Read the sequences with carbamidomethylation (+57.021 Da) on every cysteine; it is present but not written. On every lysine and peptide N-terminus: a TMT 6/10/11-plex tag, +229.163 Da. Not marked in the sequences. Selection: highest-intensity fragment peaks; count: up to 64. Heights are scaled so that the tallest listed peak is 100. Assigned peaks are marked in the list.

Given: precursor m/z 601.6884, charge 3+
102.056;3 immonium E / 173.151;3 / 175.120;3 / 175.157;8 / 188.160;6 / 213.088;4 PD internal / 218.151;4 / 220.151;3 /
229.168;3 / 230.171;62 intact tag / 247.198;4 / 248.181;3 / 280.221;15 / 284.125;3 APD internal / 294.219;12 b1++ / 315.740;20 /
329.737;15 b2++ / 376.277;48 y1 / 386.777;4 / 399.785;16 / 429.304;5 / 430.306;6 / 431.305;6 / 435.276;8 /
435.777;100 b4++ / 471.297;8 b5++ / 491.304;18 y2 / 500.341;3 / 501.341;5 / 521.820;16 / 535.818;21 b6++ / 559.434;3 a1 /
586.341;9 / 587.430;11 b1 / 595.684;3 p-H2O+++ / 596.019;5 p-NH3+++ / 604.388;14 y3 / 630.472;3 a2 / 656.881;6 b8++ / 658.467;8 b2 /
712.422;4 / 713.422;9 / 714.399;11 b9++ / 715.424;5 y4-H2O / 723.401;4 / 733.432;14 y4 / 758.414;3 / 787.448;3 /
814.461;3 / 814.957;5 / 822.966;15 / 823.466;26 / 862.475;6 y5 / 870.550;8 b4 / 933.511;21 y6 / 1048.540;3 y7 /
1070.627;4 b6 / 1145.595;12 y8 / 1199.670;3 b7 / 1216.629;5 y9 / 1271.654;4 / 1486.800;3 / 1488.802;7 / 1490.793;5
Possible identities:
  KAPDAEELDK (confidence 0.99)
Mass error: +2.2 ppm
Explained intensity: 65%
Backbone bonds with an ion: 9 of 9
Measured neutral mass: 1802.043 Da
Stretches of unproven order: none

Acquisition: The peptides come from proteins digested with trypsin. The experiment used Q Exactive HF as its mass spectrometer.